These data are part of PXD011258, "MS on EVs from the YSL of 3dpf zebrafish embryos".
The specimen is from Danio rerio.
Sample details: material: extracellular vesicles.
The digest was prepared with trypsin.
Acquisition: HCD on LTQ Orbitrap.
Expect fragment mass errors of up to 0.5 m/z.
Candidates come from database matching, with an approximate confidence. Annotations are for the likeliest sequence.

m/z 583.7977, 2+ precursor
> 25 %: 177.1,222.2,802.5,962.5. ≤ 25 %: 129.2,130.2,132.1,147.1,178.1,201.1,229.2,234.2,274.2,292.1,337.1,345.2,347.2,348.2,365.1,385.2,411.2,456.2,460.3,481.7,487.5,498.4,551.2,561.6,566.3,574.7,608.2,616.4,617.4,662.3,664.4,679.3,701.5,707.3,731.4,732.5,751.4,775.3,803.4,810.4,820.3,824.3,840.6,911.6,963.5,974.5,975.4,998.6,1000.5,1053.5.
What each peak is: 147.1 y1; 234.2 y2; 347.2 y3; 460.3 y4; 616.4 y6; 731.4 y7; 802.5 y8; 962.5 y9; 481.7 y9(2+); 365.1 b2; 551.2 b4; 608.2 b5; 707.3 b6; 820.3 b7; 129.2 y1-H2O; 177.1 a1; 337.1 a2; 679.3 a6; 574.7 precursor-H2O(2+); 617.4 y6 13C; 732.5 y7 13C; 803.4 y8 13C; 963.5 y9 13C
Top hit: [Carbamidomethyl]-FC[Carbamidomethyl]ADGVLLSK
Posterior probability: 0.80
Also possible: anything else, probability 0.20
Measured neutral mass: 1165.581 Da